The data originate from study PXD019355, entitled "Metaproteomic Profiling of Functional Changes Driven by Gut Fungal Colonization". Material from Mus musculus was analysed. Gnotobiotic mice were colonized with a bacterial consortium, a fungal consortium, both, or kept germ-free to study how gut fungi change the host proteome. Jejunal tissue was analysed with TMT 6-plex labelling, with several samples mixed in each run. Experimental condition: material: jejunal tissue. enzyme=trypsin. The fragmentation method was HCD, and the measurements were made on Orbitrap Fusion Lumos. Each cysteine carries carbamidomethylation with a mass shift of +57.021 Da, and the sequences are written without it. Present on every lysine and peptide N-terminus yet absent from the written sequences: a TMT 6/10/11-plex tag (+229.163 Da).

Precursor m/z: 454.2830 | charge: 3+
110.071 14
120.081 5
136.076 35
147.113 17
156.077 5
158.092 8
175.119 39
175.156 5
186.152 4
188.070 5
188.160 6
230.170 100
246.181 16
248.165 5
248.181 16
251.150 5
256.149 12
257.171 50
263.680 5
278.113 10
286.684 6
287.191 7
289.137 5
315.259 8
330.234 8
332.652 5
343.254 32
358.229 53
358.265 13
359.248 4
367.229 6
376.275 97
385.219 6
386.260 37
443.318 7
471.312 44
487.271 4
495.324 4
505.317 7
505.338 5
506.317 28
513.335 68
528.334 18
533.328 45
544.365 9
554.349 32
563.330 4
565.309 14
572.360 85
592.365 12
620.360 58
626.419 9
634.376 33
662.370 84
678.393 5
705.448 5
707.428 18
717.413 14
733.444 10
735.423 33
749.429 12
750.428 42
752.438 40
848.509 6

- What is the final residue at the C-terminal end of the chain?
  Lysine, written K.

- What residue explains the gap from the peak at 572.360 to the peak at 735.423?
  They sit 163.063 apart, and that matches tyrosine (Y) (residue mass 163.063).

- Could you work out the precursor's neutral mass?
  Multiplying (m/z − 1.00728) by 3 gives a neutral mass of 1359.827 Da.

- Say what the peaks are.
  376.275 [y(1) +K]; 513.335 [y(2) +H]; 257.171 [y(2)^2]; 626.419 [y(3) +I]; 358.229 [b(1) +Q]; 471.312 [b(2) +L]; 572.360 [b(3) +T]; 735.423 [b(4) +Y]; 848.509 [b(5) +I]; 358.265 [y(1)-18]; 359.248 [y(1)-17]; 495.324 [y(2)-18]; 554.349 [b(3)-18]; 717.413 [b(4)-18]; 330.234 [a(1)]; 443.318 [a(2)]; 544.365 [a(3)]; 707.428 [a(4)]; 251.150 [int. IH]; 110.071 [Imm-H]; 136.076 [Imm-Y]; 230.170 [tag ion]

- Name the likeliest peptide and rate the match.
  QLTYIHK, probability 99%

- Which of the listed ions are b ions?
  b1, b2, b3, b4 and b5.

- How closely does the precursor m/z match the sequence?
  Calculated m/z: 454.2833; error: -0.6 ppm.

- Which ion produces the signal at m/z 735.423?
  The peak at m/z 735.423 belongs to b(4), i.e. the first 4 residues (QLTY), charge 1+.

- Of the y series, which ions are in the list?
  y1, y2 and y3.